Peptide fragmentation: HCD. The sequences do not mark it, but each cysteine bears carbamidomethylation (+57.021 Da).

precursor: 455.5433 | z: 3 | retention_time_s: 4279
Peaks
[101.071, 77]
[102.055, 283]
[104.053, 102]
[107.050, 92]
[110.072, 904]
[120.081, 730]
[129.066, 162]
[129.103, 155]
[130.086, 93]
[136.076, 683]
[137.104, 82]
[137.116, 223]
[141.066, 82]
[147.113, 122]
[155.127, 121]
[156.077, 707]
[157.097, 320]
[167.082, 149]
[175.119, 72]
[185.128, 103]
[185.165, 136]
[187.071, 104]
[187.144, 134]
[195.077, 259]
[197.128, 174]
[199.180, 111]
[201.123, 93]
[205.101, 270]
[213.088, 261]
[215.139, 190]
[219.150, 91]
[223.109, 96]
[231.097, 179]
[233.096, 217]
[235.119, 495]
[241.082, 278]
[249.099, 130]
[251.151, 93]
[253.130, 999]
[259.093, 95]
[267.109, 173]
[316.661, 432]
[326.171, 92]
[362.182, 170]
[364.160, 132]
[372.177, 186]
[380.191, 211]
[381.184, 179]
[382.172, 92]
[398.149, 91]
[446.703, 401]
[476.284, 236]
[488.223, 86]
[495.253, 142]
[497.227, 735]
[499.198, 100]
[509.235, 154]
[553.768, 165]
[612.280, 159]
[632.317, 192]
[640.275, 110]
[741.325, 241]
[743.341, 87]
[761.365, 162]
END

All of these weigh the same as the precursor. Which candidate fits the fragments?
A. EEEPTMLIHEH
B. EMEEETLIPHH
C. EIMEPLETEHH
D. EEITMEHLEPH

D fits best. The b and y ion matches total 3 for A, 1 for B, 1 for C and 13 for D.

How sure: 99%
What each peak is:
ion	m/z
y1	156.077
y2	253.130
y3	382.172
y4	495.253
y5	632.317
y5(2+)	316.661
y6	761.365
y6(2+)	381.184
y7(2+)	446.703
y8(2+)	497.227
y9(2+)	553.768
b2	259.093
b3	372.177
y2-H2O	235.119
y3-H2O	364.160
y6-H2O	743.341
y8-H2O(2+)	488.223
b2-H2O	241.082
a1	102.055
a2	231.097
internal-IT-CO	187.144
internal-IT-H2O	197.128
internal-TM-CO	205.101
internal-IT	215.139
internal-TM	233.096
internal-EH-H2O	249.099
internal-HL	251.151
internal-EH	267.109
internal-EHL-H2O	362.182
internal-EHL	380.191
internal-MEH	398.149
internal-TMEH	499.198
internal-EHLE	509.235
Imm-M	104.053
Imm-H	110.072